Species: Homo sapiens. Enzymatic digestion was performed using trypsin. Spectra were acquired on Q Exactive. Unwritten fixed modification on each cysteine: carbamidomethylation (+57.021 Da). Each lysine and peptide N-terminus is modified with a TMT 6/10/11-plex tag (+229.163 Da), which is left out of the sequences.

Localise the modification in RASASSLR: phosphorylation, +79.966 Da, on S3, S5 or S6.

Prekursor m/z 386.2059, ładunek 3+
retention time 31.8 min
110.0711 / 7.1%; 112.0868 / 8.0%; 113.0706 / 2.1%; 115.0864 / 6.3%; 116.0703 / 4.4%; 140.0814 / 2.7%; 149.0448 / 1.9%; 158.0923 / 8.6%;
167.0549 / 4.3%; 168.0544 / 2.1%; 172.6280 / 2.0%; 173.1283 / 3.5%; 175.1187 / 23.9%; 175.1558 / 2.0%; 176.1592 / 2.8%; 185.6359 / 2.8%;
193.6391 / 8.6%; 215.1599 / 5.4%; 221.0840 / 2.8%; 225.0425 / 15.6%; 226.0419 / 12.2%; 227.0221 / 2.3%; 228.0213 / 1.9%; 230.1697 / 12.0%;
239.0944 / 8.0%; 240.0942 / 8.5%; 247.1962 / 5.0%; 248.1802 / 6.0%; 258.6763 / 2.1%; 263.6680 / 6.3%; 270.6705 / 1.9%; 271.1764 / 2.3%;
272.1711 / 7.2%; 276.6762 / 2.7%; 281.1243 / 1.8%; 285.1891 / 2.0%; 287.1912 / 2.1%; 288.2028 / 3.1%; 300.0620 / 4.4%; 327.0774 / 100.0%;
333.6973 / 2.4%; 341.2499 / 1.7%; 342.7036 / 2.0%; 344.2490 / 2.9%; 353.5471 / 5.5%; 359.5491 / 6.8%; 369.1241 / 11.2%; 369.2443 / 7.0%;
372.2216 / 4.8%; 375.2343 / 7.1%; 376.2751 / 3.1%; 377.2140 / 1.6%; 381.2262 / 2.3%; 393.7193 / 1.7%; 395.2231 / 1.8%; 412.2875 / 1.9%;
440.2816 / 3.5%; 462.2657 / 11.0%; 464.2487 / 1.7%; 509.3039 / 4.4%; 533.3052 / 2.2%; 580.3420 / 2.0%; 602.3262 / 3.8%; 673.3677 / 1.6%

For y4 at 462.2657 and y5 at 533.3052, S3 gives a match and placement on S5 gives none. y3 at 375.2343, y4 at 462.2657 and y5 at 533.3052: consistent with S3, not with S6. The location is S3: RAS(ph)ASSLR.

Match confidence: 99%
Assigned peaks: immonium R-NH3 at 112.0868, y1-NH3 at 158.0923, y1 at 175.1187, b1²⁺ at 193.6391, whole tag at 230.1697, b3-H3PO4²⁺ at 263.6680, y2-NH3 at 271.1764, y2 at 288.2028, b5-H3PO4²⁺ at 342.7036, parent-H3PO4³⁺ at 353.5471, y3 at 375.2343, b2-NH3 at 440.2816, y4 at 462.2657, y5 at 533.3052, y6-H3PO4 at 602.3262, y7-H3PO4 at 673.3677